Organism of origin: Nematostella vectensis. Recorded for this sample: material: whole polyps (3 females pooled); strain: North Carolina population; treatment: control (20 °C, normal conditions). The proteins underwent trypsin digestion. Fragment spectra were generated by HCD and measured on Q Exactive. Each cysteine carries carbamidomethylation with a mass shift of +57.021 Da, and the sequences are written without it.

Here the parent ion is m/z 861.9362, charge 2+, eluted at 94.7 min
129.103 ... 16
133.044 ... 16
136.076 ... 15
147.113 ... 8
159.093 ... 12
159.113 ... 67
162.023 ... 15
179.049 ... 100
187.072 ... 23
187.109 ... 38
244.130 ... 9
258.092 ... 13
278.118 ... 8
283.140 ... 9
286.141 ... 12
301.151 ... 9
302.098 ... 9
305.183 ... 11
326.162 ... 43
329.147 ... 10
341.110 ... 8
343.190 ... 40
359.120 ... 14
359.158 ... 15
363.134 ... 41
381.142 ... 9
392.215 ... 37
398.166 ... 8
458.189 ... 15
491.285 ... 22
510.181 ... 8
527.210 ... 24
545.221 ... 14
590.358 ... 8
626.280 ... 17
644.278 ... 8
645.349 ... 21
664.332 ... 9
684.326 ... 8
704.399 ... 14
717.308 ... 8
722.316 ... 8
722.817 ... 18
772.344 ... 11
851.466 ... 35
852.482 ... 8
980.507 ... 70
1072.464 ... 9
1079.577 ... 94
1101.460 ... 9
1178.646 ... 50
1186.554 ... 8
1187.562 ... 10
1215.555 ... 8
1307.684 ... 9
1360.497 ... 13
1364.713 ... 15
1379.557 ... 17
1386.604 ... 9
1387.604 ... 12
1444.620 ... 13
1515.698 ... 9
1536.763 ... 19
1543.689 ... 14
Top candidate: SVGDGEVVEFNVVSGTK
Chance of being right: 99%
Theoretical neutral mass: 1721.8472 Da
Mass error: +6.2 ppm
Intensity explained: 55%
Protein's organism: Nematostella vectensis
Observed mass: 1721.858 Da
What each peak is: 147.113 is y1 +K; 305.183 is y3 +GT; 392.215 is y4 +S; 491.285 is y5 +V; 590.358 is y6 +V; 704.399 is y7 +N; 851.466 is y8 +F; 980.507 is y9 +E; 1079.577 is y10 +V; 1178.646 is y11 +V; 1307.684 is y12 +E; 1364.713 is y13 +G; 1536.763 is y15 +GD; 187.109 is b2 +SV; 244.130 is b3 +G; 359.158 is b4 +D; 545.221 is b6 +GE; 129.103 is y1-H2O; 645.349 is y12-H2O²⁺; 398.166 is b5-H2O; 527.210 is b6-H2O; 626.280 is b7-H2O; 1215.555 is b12-NH3; 159.113 is a2; 187.072 is internal GE; 286.141 is internal GEV; 302.098 is internal DGE; 329.147 is internal VGDG; 359.120 is internal GDGE